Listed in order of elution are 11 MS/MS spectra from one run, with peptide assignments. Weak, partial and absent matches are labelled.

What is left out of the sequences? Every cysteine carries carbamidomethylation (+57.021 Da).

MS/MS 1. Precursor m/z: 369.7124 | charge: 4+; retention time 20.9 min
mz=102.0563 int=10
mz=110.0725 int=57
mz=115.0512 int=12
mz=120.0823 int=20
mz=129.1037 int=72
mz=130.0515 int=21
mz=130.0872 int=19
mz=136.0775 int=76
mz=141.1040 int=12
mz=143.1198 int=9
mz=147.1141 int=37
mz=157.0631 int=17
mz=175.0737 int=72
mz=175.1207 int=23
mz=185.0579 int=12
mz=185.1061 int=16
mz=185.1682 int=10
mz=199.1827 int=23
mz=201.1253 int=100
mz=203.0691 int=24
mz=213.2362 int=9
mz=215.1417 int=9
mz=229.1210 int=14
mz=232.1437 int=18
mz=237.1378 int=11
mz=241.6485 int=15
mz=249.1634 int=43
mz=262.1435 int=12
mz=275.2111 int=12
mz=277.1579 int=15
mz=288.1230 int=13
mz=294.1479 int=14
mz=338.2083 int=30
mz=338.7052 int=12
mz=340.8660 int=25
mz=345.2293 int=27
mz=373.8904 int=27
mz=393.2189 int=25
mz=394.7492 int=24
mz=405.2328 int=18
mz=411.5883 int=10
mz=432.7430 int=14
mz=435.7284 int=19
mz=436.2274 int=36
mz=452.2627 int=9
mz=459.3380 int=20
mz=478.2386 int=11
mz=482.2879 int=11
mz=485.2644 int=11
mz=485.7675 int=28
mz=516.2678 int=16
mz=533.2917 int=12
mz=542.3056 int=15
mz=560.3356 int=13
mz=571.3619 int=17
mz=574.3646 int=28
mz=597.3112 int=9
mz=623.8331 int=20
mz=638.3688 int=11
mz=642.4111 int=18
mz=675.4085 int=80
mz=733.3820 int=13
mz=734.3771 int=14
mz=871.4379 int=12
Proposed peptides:
- ENLVRPGIDHLGR (prob. 0.99)
Chemical formula: C63H106N22O19 | Backbone bonds with an ion: 8 of 12 | Protein's organism: Homo sapiens
Assignments: {"Imm-H": 110.0725, "y_3": 345.2293, "y_10(3+)": 373.8904, "y_9(3+)": 340.8660, "y_1": 175.1207, "y_2": 232.1437, "y_4(2+)": 241.6485, "y_8(2+)": 432.7430, "y_10(2+)": 560.3356, "y_4": 482.2879, "a_1": 102.0563, "y_11(3+)": 411.5883}

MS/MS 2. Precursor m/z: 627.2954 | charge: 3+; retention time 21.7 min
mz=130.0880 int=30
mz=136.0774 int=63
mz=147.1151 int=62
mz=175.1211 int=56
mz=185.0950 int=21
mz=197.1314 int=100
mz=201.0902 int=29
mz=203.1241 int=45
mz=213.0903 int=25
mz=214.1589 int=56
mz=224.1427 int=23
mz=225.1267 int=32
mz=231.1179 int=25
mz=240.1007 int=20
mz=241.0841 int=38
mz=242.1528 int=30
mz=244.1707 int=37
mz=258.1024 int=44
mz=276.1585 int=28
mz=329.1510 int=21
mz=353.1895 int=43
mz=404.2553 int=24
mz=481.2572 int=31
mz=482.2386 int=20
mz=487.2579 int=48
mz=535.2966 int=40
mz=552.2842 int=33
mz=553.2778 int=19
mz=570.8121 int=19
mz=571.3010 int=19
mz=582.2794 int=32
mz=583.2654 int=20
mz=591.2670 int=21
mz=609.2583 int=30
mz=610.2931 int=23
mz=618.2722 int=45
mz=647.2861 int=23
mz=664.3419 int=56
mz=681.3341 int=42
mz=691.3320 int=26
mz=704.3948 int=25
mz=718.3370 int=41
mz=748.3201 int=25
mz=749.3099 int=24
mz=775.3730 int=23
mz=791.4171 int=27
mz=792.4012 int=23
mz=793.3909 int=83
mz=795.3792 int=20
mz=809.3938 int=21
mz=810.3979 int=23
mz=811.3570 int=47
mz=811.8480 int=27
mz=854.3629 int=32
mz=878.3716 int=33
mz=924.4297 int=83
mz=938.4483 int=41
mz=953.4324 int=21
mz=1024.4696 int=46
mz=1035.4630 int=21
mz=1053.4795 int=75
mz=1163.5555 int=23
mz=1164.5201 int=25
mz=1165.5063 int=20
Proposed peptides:
- QLQEAEQEMEEMKEK (prob. 0.99)
Chemical formula: C76H126N20O31S2 | Backbone bonds with an ion: 10 of 14 | Protein's organism: Homo sapiens
Assignments: {"y_6": 793.3909, "y_7": 924.4297, "y_8": 1053.4795, "y_1": 147.1151, "y_5": 664.3419, "a_2": 214.1589, "y_13-NH3(2+)": 811.3570, "b_3-NH3": 353.1895, "b_6-H2O": 681.3341, "y_4": 535.2966, "b_5-H2O": 552.2842, "b_2-NH3": 225.1267, "y_1-NH3": 130.0880, "b_2": 242.1528, "y_2": 276.1585, "y_3": 404.2553, "y_6-H2O": 775.3730, "y_10-NH3(2+)": 647.2861, "b_2-H2O": 224.1427, "b_7-H2O": 809.3938, "internal QEA": 329.1510, "y_9(2+)": 591.2670, "y_8-H2O": 1035.4630}

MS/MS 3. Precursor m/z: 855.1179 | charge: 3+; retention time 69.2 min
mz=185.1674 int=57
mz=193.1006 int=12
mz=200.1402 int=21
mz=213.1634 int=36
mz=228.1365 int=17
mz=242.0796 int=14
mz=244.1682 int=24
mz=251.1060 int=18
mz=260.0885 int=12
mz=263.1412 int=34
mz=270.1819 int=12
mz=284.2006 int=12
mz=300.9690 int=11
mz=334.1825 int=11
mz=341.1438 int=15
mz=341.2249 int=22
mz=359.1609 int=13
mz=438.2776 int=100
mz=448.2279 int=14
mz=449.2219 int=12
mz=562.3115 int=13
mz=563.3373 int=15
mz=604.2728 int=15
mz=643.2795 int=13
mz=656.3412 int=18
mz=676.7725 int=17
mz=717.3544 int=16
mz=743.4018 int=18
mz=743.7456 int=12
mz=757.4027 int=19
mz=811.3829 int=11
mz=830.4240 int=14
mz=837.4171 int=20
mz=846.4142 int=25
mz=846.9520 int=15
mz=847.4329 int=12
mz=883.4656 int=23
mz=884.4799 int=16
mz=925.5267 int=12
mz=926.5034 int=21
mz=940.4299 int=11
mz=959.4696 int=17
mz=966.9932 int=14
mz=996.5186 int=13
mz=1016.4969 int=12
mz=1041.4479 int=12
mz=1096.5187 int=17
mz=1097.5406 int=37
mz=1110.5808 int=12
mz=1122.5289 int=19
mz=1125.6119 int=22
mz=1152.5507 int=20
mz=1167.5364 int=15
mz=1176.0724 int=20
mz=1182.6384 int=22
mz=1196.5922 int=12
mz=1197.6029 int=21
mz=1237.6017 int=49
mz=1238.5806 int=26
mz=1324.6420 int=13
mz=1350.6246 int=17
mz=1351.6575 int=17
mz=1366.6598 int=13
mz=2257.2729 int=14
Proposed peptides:
- LVACAQSGHEVTLSNLNLSMPPPK (prob. 0.90)
Chemical formula: C110H183N31O35S2 | Backbone bonds with an ion: 10 of 23 | Protein's organism: Homo sapiens
Assignments: {"y_4": 438.2776, "a_2": 185.1674, "b_2": 213.1634, "y_2": 244.1682, "y_8": 883.4656, "y_3": 341.2249, "b_11": 1152.5507, "y_22(2+)": 1176.0724, "y_6": 656.3412, "b_13": 1366.6598, "y_10": 1110.5808, "b_3": 284.2006, "y_19-NH3(2+)": 1016.4969}

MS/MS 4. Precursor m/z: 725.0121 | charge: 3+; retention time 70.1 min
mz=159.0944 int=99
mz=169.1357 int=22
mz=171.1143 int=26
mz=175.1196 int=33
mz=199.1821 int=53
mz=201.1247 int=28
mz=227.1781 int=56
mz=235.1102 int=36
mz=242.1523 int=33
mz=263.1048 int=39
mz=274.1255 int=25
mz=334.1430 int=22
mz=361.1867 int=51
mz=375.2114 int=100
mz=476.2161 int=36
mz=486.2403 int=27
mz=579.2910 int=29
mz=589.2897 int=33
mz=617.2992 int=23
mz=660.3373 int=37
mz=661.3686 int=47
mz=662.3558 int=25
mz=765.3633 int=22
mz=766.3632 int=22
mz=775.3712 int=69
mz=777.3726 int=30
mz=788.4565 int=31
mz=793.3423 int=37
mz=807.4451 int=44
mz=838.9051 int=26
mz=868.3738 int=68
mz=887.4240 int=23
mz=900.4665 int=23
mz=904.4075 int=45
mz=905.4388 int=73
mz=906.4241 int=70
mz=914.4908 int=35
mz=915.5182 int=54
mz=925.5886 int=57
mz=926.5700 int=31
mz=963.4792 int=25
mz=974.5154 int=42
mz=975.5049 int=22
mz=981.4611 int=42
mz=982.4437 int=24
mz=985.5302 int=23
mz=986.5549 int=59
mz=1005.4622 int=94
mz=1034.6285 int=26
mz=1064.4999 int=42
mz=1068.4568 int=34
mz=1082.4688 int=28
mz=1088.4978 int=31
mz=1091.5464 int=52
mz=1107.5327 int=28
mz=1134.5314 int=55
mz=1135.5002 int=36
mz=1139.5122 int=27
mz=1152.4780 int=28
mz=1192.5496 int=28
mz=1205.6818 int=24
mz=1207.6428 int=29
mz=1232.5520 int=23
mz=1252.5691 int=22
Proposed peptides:
- VNDHICEITWECLQPMK (prob. 0.90)
Chemical formula: C93H145N25O29S3 | Backbone bonds with an ion: 5 of 16 | Protein's organism: Homo sapiens
Assignments: {"y_3": 375.2114, "Imm-W": 159.0944, "b_16-NH3(2+)": 1005.4622, "y_7": 905.4388, "b_7": 868.3738, "b_8": 981.4611, "b_9-H2O": 1064.4999, "b_5": 579.2910, "y_9": 1192.5496, "y_4-NH3": 486.2403, "y_7-H2O": 887.4240}

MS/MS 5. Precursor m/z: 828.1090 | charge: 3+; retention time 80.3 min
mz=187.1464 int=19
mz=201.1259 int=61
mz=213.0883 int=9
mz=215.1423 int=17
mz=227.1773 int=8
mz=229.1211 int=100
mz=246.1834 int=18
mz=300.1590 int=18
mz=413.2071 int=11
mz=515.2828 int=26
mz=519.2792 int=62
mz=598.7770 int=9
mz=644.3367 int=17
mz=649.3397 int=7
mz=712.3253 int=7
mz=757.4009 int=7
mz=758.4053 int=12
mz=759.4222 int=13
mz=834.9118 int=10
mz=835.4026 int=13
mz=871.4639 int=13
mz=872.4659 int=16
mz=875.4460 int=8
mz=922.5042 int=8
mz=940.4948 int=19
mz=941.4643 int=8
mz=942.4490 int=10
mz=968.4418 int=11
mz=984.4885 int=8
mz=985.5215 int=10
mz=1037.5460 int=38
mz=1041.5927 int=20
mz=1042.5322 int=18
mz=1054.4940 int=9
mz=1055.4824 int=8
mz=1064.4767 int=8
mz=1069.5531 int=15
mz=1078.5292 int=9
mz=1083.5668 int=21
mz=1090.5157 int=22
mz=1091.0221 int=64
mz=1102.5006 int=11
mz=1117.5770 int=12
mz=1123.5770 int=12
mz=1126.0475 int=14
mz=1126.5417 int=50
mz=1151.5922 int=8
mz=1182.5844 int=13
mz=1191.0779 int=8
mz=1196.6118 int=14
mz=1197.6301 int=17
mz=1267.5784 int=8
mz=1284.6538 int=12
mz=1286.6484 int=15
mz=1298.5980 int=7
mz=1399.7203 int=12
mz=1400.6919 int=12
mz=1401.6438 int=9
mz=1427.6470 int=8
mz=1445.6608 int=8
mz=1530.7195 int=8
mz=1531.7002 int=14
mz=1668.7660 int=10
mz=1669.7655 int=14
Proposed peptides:
- TLITVAHTDGNYLGNSWHEILK (prob. 0.90)
Chemical formula: C112H172N30O34 | Backbone bonds with an ion: 6 of 21
Assignments: {"y_9": 1083.5668, "y_3(2+)": 187.1464, "b_2": 215.1423, "b_12": 1286.6484, "y_20-NH3(2+)": 1126.0475, "y_21-NH3(2+)": 1182.5844, "b_13": 1399.7203, "b_11": 1123.5770, "y_16(2+)": 942.4490, "b_19(2+)": 1055.4824}

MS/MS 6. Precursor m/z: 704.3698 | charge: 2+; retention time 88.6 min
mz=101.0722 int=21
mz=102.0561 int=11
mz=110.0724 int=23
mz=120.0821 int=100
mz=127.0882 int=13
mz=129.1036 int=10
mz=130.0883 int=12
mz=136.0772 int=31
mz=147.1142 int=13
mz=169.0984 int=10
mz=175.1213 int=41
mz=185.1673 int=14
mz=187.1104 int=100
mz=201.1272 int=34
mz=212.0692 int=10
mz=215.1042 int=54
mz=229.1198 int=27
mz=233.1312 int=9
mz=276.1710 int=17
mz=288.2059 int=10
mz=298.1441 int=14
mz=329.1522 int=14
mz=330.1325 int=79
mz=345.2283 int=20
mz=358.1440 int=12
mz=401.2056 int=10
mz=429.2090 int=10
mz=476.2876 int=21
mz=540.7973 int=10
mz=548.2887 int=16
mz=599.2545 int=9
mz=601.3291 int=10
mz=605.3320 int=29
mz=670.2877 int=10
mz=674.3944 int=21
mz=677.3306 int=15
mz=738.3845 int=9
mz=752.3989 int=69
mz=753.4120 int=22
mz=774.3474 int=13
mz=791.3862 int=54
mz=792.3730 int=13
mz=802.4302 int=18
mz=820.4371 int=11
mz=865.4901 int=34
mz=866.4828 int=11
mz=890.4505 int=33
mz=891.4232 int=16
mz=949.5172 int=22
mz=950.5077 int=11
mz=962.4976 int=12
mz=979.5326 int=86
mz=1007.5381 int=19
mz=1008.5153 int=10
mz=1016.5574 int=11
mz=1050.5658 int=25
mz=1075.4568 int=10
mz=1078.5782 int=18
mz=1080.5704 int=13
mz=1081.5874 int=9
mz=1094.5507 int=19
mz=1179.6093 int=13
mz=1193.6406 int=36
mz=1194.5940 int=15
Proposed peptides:
- DVDVNLFESTIR (prob. 0.99)
Chemical formula: C61H98N16O22 | Backbone bonds with an ion: 9 of 11 | Protein's organism: Homo sapiens
Assignments: {"Imm-F": 120.0821, "a_2": 187.1104, "y_8": 979.5326, "b_3": 330.1325, "y_6": 752.3989, "b_2": 215.1042, "y_1": 175.1213, "y_10": 1193.6406, "y_7": 865.4901, "y_5": 605.3320, "y_4": 476.2876, "y_8-NH3": 962.4976, "Imm-E": 102.0561, "b_4": 429.2090, "a_4": 401.2056, "y_2": 288.2059}
Likely interfering peptide: APEAWDYGQGFVNEEMIR, 3+, precursor 704.67. Ions: b_2 169.0984, b_3 298.1441, y_4 548.2887, b_6 670.2877, y_5 677.3306, y_7 890.4505, b_10 1075.4568

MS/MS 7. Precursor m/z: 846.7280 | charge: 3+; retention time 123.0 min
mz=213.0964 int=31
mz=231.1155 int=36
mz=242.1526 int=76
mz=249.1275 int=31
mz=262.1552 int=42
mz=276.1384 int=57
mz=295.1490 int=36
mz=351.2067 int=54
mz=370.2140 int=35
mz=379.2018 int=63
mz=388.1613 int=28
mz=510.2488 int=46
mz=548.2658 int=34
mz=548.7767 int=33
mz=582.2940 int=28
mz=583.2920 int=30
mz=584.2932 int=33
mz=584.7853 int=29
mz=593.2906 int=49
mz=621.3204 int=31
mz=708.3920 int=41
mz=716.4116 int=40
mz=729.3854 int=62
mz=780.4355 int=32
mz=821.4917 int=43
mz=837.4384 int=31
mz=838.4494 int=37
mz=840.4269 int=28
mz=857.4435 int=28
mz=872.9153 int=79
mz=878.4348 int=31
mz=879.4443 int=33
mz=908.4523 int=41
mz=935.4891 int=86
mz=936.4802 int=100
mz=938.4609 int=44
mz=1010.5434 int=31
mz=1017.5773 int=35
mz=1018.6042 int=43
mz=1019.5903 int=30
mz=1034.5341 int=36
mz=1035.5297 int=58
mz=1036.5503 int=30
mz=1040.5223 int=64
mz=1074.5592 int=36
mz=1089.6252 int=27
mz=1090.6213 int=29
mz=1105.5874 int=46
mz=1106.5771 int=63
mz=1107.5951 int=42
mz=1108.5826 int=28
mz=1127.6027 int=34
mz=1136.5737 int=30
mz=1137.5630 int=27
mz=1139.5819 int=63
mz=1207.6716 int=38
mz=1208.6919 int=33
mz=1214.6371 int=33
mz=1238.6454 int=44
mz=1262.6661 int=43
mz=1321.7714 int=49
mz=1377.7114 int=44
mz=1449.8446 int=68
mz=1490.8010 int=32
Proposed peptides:
- EFEMWAPDMYVVTYVGDKDSR (prob. 0.60)
Assignments: {"y_15(2+)": 872.9153, "y_10": 1139.5819, "y_11": 1238.6454, "y_2": 262.1552, "a_2": 249.1275}

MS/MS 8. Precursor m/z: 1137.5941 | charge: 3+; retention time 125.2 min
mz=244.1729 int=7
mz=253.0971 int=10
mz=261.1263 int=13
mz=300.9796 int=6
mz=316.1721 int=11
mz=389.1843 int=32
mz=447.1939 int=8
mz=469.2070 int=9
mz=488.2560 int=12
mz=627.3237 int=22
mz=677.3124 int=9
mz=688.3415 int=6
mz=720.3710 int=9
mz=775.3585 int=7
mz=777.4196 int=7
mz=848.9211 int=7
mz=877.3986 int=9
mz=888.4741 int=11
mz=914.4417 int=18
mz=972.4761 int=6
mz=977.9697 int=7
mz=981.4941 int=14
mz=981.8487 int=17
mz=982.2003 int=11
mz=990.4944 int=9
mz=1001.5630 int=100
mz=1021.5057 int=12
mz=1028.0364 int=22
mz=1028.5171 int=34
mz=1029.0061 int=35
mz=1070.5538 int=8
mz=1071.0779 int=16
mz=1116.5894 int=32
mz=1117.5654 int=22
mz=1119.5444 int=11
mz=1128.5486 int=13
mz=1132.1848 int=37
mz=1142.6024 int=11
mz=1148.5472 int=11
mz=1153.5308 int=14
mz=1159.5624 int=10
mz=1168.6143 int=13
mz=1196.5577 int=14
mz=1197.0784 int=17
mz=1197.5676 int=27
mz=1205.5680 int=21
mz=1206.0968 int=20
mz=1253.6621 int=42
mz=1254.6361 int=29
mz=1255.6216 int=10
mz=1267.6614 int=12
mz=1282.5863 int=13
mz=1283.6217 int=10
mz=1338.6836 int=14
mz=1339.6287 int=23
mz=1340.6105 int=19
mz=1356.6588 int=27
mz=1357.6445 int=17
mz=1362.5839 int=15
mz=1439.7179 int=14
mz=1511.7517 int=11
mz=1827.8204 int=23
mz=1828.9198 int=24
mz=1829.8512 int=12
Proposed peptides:
- QGPGEPPPRPDLDPELYLSVHDPAGALQAAFR (prob. 0.60)
Assignments: {"y_10": 1001.5630, "y_12": 1253.6621, "y_11": 1116.5894, "b_13": 1356.6588, "b_13-NH3": 1339.6287, "y_12(2+)": 627.3237, "y_19(2+)": 1028.0364, "b_22(2+)": 1205.5680, "b_22-NH3(2+)": 1197.0784, "y_14": 1439.7179, "b_11": 1128.5486, "b_19-NH3(2+)": 1021.5057, "y_14(2+)": 720.3710, "b_5": 469.2070, "b_20-H2O(2+)": 1070.5538, "b_18-NH3(2+)": 977.9697}

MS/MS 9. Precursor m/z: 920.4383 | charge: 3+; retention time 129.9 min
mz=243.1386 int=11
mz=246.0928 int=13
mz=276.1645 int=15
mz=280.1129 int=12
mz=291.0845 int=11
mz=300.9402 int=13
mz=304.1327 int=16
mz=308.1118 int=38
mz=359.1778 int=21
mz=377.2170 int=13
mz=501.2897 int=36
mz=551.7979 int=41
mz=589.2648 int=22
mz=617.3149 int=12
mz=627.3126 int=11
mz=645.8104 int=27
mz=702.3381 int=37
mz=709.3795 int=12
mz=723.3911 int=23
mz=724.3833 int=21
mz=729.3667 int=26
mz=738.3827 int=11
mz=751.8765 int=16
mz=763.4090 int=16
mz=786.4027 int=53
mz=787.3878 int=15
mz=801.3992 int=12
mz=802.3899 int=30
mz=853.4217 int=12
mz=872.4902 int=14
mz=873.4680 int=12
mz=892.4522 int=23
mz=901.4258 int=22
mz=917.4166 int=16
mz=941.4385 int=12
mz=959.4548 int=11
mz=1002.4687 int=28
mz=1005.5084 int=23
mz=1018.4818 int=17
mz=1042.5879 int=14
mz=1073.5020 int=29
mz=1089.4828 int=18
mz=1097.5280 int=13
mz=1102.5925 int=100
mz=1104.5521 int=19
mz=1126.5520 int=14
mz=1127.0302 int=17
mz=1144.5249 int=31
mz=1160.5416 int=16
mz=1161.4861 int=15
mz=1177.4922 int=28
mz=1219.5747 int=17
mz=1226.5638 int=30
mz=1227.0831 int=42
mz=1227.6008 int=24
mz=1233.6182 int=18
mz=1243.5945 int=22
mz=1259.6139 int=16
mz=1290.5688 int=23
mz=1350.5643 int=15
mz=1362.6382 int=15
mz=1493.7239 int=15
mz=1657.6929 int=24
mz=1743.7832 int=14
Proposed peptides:
- FCSINSGLHSYMEMPLECILTEK (prob. 0.90)
Chemical formula: C119H187N29O38S4 | Backbone bonds with an ion: 9 of 22 | Protein's organism: Homo sapiens
Assignments: {"y_9": 1102.5925, "y_9(2+)": 551.7979, "b_2": 308.1118, "y_21(2+)": 1226.5638, "b_14": 1657.6929, "y_7": 892.4522, "y_10": 1233.6182, "y_6": 763.4090, "y_11": 1362.6382, "y_12": 1493.7239, "y_14": 1743.7832, "y_19(2+)": 1126.5520, "y_10(2+)": 617.3149, "a_2": 280.1129}

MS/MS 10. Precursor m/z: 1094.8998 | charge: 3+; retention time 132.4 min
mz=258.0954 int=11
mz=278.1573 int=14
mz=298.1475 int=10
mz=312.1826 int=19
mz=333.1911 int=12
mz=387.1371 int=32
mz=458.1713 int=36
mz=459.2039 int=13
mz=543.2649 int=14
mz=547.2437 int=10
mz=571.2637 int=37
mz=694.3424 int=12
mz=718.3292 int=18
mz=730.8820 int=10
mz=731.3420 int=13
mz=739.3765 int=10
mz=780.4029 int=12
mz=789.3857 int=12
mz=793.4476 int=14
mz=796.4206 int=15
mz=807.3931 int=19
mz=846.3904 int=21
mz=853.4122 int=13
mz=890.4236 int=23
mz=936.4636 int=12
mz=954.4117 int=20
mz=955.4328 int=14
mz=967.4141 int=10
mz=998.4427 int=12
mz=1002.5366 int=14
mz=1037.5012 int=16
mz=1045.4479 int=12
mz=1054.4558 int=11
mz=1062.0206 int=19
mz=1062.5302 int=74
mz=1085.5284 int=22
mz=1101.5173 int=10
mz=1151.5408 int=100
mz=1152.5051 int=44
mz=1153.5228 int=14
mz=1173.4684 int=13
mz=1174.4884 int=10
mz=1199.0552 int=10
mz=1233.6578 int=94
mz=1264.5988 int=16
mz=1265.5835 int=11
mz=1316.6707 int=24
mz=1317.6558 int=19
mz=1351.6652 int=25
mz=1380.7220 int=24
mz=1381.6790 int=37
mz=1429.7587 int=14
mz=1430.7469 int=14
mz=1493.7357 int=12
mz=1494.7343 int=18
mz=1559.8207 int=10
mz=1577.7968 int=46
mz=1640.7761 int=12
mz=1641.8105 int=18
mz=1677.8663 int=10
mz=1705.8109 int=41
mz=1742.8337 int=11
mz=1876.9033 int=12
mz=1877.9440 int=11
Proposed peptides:
- GCGLAPPHYPTLLTVPASVSLPSGISMDTESK (prob. 0.60)
Assignments: {"b_11": 1151.5408, "b_15": 1577.7968, "y_17": 1705.8109, "parent(2+)": 1641.8105, "b_12": 1264.5988, "y_17(2+)": 853.4122, "b_5": 459.2039, "b_15-H2O(2+)": 780.4029, "y_10": 1054.4558, "y_9": 967.4141, "b_15-H2O": 1559.8207, "b_14-H2O(2+)": 730.8820}

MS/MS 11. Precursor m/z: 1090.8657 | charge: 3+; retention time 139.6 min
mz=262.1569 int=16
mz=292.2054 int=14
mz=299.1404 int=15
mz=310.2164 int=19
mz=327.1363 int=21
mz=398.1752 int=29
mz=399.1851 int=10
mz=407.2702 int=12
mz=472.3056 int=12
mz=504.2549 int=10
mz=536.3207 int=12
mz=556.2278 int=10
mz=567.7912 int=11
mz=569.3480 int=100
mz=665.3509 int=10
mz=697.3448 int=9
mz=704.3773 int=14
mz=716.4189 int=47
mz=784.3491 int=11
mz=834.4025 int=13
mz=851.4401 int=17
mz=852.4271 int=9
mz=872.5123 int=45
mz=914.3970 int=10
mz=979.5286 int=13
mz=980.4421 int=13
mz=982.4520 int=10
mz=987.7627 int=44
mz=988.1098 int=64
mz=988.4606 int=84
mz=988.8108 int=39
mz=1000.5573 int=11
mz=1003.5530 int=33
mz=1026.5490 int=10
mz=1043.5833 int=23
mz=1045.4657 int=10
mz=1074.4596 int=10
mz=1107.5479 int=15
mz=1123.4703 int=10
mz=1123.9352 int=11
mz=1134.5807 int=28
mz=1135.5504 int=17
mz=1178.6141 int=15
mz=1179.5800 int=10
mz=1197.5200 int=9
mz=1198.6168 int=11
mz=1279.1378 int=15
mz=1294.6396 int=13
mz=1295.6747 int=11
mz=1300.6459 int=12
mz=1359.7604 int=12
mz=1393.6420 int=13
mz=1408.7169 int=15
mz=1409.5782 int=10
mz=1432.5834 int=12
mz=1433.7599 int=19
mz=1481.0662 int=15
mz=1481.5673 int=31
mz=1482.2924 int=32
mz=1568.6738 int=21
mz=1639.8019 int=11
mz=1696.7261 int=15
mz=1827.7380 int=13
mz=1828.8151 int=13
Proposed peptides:
- VPLPPELVEQFGHMQCNCMMGVFPPISR (prob. 0.90)
Chemical formula: C144H224N38O39S5 | Backbone bonds with an ion: 11 of 27 | Protein's organism: Homo sapiens
Assignments: {"y_5": 569.3480, "y_6": 716.4189, "y_8": 872.5123, "y_9": 1003.5530, "y_10": 1134.5807, "y_13": 1568.6738, "b_3": 310.2164, "y_2": 262.1569, "b_3-H2O": 292.2054, "y_11": 1294.6396, "b_4": 407.2702, "y_10(2+)": 567.7912, "internal VEQF": 504.2549, "y_15(2+)": 914.3970}

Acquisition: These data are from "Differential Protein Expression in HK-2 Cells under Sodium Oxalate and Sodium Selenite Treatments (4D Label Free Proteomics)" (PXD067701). The sample was prepared from Homo sapiens. The sample: strain: HK-2; material: cells; treatment: sodium oxalate. Enzyme: trypsin. For these measurements the instrument was Q Exactive and fragmentation was done by HCD.